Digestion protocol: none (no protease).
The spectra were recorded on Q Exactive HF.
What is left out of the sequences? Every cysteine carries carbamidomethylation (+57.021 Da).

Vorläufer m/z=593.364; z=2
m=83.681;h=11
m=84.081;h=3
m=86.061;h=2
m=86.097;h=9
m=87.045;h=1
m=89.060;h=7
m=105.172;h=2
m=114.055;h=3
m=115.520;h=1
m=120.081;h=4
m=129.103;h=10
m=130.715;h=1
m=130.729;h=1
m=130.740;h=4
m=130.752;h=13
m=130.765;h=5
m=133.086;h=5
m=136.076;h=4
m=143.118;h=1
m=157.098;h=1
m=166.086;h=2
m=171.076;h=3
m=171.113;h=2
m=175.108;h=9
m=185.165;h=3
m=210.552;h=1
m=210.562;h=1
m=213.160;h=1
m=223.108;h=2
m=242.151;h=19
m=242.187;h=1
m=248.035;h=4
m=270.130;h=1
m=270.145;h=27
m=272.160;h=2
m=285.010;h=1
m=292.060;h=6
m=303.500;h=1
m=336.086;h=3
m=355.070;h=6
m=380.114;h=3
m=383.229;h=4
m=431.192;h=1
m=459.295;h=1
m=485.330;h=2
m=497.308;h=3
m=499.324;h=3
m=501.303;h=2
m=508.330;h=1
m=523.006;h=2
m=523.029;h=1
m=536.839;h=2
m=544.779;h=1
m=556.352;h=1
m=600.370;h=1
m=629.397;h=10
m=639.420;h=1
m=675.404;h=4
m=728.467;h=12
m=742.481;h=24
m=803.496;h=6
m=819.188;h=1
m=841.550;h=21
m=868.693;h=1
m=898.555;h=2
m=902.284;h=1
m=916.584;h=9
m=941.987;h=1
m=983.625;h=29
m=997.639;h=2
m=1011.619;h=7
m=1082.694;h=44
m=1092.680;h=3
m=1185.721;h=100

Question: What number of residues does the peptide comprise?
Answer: A total of 12 residues.

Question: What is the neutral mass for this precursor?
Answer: Neutral mass: 1184.713 Da; formula: (m/z − 1.00728) × 2.

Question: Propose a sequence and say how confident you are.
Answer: [+42.0106]-AGVLKKTTGLVG [99%]

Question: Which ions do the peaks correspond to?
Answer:
- 84.081: K-NH3 immonium
- 86.061: a1
- 86.097: L/I immonium
- 114.055: b1
- 157.098: y2-H2O
- 171.076: b2
- 175.108: y2
- 242.151: a3
- 270.145: b3
- 272.160: int. TGL
- 383.229: b4
- 459.295: int. KKTT
- 497.308: b10-H2O++
- 499.324: y10-H2O++
- 508.330: y10++
- 536.839: y11++
- 639.420: b6
- 675.404: y7
- 803.496: y8
- 916.584: y9
- 983.625: a10
- 997.639: y10-H2O
- 1011.619: b10
- 1092.680: b11-H2O
- 1185.721: p

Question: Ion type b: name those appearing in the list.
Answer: b1, b2, b3, b4, b6 and b10.

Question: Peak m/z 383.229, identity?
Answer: The ion observed at m/z 383.229 is b4. It represents the first 4 residues (AGVL), charge 1+.

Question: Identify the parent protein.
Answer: NADH dehydrogenase [ubiquinone] 1 alpha subcomplex subunit 5 (NDUFA5, Q16718), residues 2 to 13.